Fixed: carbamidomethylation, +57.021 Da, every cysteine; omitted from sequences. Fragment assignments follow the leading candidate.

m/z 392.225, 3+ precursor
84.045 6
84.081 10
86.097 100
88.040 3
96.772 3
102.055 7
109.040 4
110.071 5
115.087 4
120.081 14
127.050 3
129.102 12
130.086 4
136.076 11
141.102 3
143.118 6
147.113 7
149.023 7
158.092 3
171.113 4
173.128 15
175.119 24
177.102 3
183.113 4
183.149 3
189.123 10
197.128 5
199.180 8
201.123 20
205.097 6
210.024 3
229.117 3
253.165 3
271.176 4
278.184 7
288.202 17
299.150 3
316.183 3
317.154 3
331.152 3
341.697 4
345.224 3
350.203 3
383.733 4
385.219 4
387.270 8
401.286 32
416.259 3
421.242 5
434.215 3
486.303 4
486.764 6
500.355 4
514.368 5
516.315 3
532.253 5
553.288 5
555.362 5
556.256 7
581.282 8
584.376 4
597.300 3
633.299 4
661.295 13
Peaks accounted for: 175.119 is y1 | 288.202 is y2 | 401.286 is y3 | 514.368 is y4 | 385.219 is b3 | 532.253 is b4 | 661.295 is b5 | 331.152 is b5^2+ | 158.092 is y1-NH3 | 271.176 is y2-NH3 | 253.165 is b2-NH3 | 597.300 is b5-CH4SO | 633.299 is a5 | 84.045 is imm. E-H2O | 86.097 is imm. L/I | 88.040 is imm. D | 102.055 is imm. E
Candidate sequences:
1. LRDM[+15.9949]EIILR (firm)
Modifications: oxidation on M4
Calculated mass: 1173.6540 Da
Matched intensity: 47%
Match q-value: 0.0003
Precursor neutral mass: 1173.653 Da
Cleavage: one end was not made by the enzyme
Order not fixed by the main ion series: L1-D3

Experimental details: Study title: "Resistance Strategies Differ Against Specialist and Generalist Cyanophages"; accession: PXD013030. Digestion protease: trypsin. The fragmentation method was HCD, and the measurements were made on Q Exactive.